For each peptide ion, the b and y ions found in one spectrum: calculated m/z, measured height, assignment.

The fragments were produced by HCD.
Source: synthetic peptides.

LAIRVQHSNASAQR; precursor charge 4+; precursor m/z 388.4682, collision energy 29
<peaks>
152.09 [1] y2 2+
175.12 [25] y1
185.13 [12] b2
187.61 [2] y3 2+
227.66 [1] b4 2+
231.13 [2] y4 2+
266.65 [1] y5 2+
273.50 [1] b7 3+
302.52 [1] b8 3+
303.18 [28] y2
323.67 [1] y6 2+
340.53 [7] b9 3+
367.18 [1] y7 2+
374.21 [61] y3
393.22 [1] b11 3+
409.75 [9] b7 2+
418.55 [2] y11 3+
435.71 [6] y8 2+
453.27 [10] b8 2+
456.25 [33] y12 3+
459.58 [1] b13 3+
461.25 [48] y4
479.93 [100] y13 3+
510.29 [25] b9 2+
532.28 [22] y5
545.81 [13] b10 2+
549.28 [1] y10 2+
553.38 [1] b5
589.33 [1] b11 2+
627.33 [2] y11 2+
646.33 [16] y6
681.44 [6] b6
683.87 [1] y12 2+
733.36 [14] y7
818.50 [1] b7
870.42 [1] y8
</peaks>

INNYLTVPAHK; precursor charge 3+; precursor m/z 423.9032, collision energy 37
<peaks>
147.11 [7] y1
226.63 [9] y4 2+
228.13 [30] b2
284.17 [56] y2
342.18 [31] b3
355.21 [18] y3
452.26 [100] y4
505.24 [12] b4
551.33 [8] y5
618.32 [1] b5
652.38 [9] y6
719.37 [1] b6
765.46 [4] y7
928.53 [1] y8
</peaks>

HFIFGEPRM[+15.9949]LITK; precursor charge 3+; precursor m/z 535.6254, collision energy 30
<peaks>
147.11 [44] y1
248.16 [45] y2
285.13 [98] b2
361.24 [2] y3
366.18 [2] b6 2+
398.22 [23] b3
437.76 [100] y7 2+
530.79 [6] y9 2+
545.29 [11] b4
566.27 [11] b9 2+
602.31 [9] b5
604.33 [26] y10 2+
622.82 [33] b10 2+
660.87 [73] y11 2+
679.36 [29] b11 2+
729.88 [9] b12 2+
731.35 [41] b6
734.41 [66] y12 2+
874.52 [8] y7
1060.58 [6] y9
1207.65 [5] y10
</peaks>

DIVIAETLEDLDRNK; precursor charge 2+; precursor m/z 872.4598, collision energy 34
<peaks>
147.11 [3] y1
229.12 [92] b2
261.16 [3] y2
328.19 [100] b3
417.26 [20] y3
441.27 [20] b4
445.22 [1] y7 2+
501.76 [1] y8 2+
512.31 [8] b5
532.28 [5] y4
552.29 [4] y9 2+
616.81 [4] y10 2+
641.35 [3] b6
645.37 [17] y5
652.33 [12] y11 2+
708.87 [15] y12 2+
742.39 [3] b13 2+
742.40 [3] b7
758.40 [10] y13 2+
760.39 [12] y6
814.95 [1] y14 2+
855.48 [1] b8
889.44 [15] y7
984.52 [1] b9
1002.52 [12] y8
1103.57 [19] y9
1232.61 [18] y10
1303.65 [30] y11
1416.73 [7] y12
</peaks>

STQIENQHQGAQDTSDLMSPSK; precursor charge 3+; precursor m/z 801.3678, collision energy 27
<peaks>
147.11 [2] y1
189.09 [28] b2
234.14 [4] y2
317.15 [42] b3
331.20 [40] y3
418.23 [33] y4
430.23 [17] b4
549.27 [13] y5
559.27 [6] b5
597.78 [5] b11 2+
604.78 [3] y11 2+
661.81 [3] b12 2+
662.35 [16] y6
673.32 [2] b6
719.32 [3] b13 2+
732.84 [4] y14 2+
769.85 [4] b14 2+
777.38 [12] y7
801.36 [46] y15 2+
801.37 [46] b7
864.41 [22] y8
865.39 [13] y16 2+
870.87 [5] b16 2+
922.42 [44] y17 2+
927.42 [2] b17 2+
938.43 [3] b8
965.46 [24] y9
986.94 [100] y18 2+
992.94 [3] b18 2+
1043.48 [99] y19 2+
1066.49 [2] b9
1080.49 [27] y10
1107.51 [26] y20 2+
1123.51 [2] b10
1194.55 [6] b11
1208.55 [15] y11
1279.58 [3] y12
1336.60 [14] y13
1464.66 [6] y14
1601.72 [3] y15
</peaks>

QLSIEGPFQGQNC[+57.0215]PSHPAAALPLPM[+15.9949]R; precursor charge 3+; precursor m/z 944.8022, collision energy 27
<peaks>
175.12 [4] y1
242.15 [36] b2
329.18 [26] b3
419.21 [11] y3
442.27 [6] b4
526.80 [4] y10 2+
571.31 [13] b5
595.33 [5] y11 2+
629.34 [37] y5
687.37 [18] y13 2+
742.43 [8] y6
767.39 [12] y14 2+
813.47 [8] y7
824.41 [8] y15 2+
884.50 [8] y8
888.44 [5] y16 2+
916.95 [65] y17 2+
955.54 [4] y9
980.98 [19] y18 2+
1000.51 [4] b9
1052.59 [56] y10
1054.51 [8] y19 2+
1103.04 [51] y20 2+
1131.55 [100] y21 2+
1196.07 [52] y22 2+
1252.61 [15] y23 2+
1256.13 [4] b24 2+
1296.13 [35] y24 2+
1373.74 [11] y13
1533.77 [5] y14
</peaks>

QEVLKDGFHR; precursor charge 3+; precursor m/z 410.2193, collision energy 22
<peaks>
156.59 [7] y2 2+
175.12 [23] y1
258.11 [14] b2
258.64 [66] y4 2+
312.18 [24] y2
316.15 [27] y5 2+
357.18 [5] b3
380.20 [78] y6 2+
436.74 [98] y7 2+
459.24 [9] b8 2+
459.25 [9] y3
470.26 [1] b4
486.27 [100] y8 2+
516.27 [32] y4
527.77 [3] b9 2+
550.80 [28] y9 2+
631.29 [46] y5
713.38 [2] b6
759.39 [9] y6
872.47 [2] y7
</peaks>

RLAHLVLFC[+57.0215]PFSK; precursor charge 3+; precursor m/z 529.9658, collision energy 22
<peaks>
147.11 [3] y1
234.14 [6] y2
239.65 [16] b4 2+
296.19 [75] b5 2+
345.72 [100] b6 2+
393.19 [6] y6 2+
402.27 [48] b7 2+
449.73 [9] y7 2+
475.80 [7] b8 2+
478.29 [48] b4
499.26 [6] y8 2+
555.80 [11] y9 2+
555.82 [11] b9 2+
591.37 [24] b5
624.33 [2] y10 2+
638.30 [18] y5
677.88 [2] b11 2+
690.44 [12] b6
785.37 [58] y6
898.45 [81] y7
997.52 [27] y8
1110.60 [2] y9
</peaks>

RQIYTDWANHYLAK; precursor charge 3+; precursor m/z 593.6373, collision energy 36
<peaks>
147.11 [26] y1
218.15 [17] y2
285.17 [6] b2
331.23 [7] y3
331.68 [2] b5 2+
373.20 [4] y6 2+
398.25 [27] b3
482.24 [2] b7 2+
494.30 [13] y4
501.76 [2] y8 2+
561.31 [17] b4
631.36 [9] y5
643.31 [24] b10 2+
662.36 [10] b5
724.84 [9] b11 2+
745.40 [14] y6
777.39 [100] b6
781.38 [2] b12 2+
816.44 [14] y7
963.47 [10] b7
1002.52 [4] y8
1034.51 [9] b8
1117.54 [1] y9
1148.55 [29] b9
</peaks>